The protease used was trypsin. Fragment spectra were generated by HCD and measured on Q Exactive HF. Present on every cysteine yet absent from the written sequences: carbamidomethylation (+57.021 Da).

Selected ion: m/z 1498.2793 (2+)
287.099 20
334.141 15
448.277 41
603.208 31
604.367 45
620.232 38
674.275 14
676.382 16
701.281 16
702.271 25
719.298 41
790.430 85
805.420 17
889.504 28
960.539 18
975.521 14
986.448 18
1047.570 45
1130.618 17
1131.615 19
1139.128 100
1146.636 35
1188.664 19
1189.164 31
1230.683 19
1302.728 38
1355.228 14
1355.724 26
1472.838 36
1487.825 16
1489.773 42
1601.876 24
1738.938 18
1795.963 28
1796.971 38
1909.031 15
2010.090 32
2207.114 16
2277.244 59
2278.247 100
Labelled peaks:
- y4, 448.277
- y6 +GV, 604.367
- y8 +GE, 790.430
- y9 +V, 889.504
- y10 +A, 960.539
- y16, 1472.838
- y17 +E, 1601.876
- y18 +H, 1738.938
- y19 +G, 1795.963
- y20 +L, 1909.031
- y21 +T, 2010.090
- y24 +PGI, 2277.244
- y24++, 1139.128
- y25++ +V, 1188.664
- y28++ +FGE, 1355.228
- b3 +NGD, 287.099
- b6 +FGE, 620.232
- b7 +V, 719.298
- b10 +PGI, 986.448
- y24-NH3++, 1130.618
- b6-NH3, 603.208
- b7-NH3, 702.271
- parent-NH3++, 1489.773
- internal FGE, 334.141
- y25++ iso1, 1189.164
- y28++ iso1, 1355.724
- y19 iso1, 1796.971
- y24 iso1, 2278.247
Putative peptide: NGDFGEVPGITLGHEGVGVVTAVGEGVTSLK 0.90
Elemental formula: C131H211N35O45; Calculated monoisotopic mass: 2994.5298 Da; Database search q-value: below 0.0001; Neutral mass: 2994.544 Da